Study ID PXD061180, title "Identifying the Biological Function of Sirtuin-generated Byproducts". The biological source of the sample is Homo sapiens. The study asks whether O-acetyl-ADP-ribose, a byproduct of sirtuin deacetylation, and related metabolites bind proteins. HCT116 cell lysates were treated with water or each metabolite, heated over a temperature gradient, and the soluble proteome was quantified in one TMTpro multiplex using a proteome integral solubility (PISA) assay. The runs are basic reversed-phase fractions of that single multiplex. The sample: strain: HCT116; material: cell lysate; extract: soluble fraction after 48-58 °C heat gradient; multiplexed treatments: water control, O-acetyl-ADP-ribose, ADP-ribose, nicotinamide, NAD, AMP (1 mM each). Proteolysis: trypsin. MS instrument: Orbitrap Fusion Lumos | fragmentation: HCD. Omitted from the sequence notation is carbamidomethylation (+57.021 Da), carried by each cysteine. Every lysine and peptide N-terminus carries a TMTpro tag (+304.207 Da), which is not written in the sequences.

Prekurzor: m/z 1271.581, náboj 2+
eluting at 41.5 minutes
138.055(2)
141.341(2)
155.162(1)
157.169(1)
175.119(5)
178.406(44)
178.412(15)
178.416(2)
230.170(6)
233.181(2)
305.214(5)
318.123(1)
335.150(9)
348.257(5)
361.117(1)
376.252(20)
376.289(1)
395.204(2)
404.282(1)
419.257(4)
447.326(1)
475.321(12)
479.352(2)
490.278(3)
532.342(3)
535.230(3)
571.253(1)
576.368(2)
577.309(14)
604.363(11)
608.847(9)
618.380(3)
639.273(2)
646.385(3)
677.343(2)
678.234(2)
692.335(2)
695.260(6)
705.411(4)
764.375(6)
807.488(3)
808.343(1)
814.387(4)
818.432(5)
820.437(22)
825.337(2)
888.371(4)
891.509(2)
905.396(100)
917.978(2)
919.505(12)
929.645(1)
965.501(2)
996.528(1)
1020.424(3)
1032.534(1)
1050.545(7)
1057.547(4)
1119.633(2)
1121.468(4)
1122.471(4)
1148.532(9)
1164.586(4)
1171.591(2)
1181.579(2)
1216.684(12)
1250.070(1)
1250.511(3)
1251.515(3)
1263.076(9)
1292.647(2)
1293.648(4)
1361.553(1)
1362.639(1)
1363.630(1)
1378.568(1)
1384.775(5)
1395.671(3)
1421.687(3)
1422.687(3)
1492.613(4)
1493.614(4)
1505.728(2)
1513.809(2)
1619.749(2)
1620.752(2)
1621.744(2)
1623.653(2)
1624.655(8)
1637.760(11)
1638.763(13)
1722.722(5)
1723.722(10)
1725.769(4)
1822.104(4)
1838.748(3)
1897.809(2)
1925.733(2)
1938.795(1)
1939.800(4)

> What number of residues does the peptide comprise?
The peptide has 19 residues.

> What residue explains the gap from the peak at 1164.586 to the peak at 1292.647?
A residue mass of 128.059, that of glutamine (Q), matches the observed gap of 128.061.

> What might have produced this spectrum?
AVETDVMNQETDPLCAECR
Conf.: very high

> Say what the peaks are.
y1 +R = 175.119, y2 +C = 335.150, y4 +AE = 535.230, y5 +C = 695.260, y6 +L = 808.343, y7 +P = 905.396, y8 +D = 1020.424, y9 +T = 1121.468, y10 +E = 1250.511, y11 +Q = 1378.568, y12 +N = 1492.613, y13 +M = 1623.653, y14 +V = 1722.722, y16 +TD = 1938.795, b1 +A = 376.252, b2 +V = 475.321, b3 +E = 604.363, b4 +T = 705.411, b5 +D = 820.437, b6 +V = 919.505, b7 +M = 1050.545, b8 +N = 1164.586, b9 +Q = 1292.647, b10 +E = 1421.687, b12 +TD = 1637.760, y2-NH3 = 318.123, y5-NH3 = 678.234, y7-NH3 = 888.371, y11-NH3 = 1361.553, b7-H2O = 1032.534, b12-H2O = 1619.749, a1 = 348.257, a2 = 447.326, a3 = 576.368, a6 = 891.509, precursor-NH3²⁺ = 1263.076, CAE internal = 361.117, PLCAE internal = 571.253, whole tag = 305.214, y9 13C = 1122.471, y10 13C = 1251.515, b9 13C = 1293.648, b10 13C = 1422.687, y12 13C = 1493.614, b12-H2O 13C = 1620.752, b12-H2O 13C2 = 1621.744, b12 13C = 1638.763, y14 13C = 1723.722

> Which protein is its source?
Pseudouridylate synthase RPUSD2 (RPUSD2, Q8IZ73), residues 485 to 503.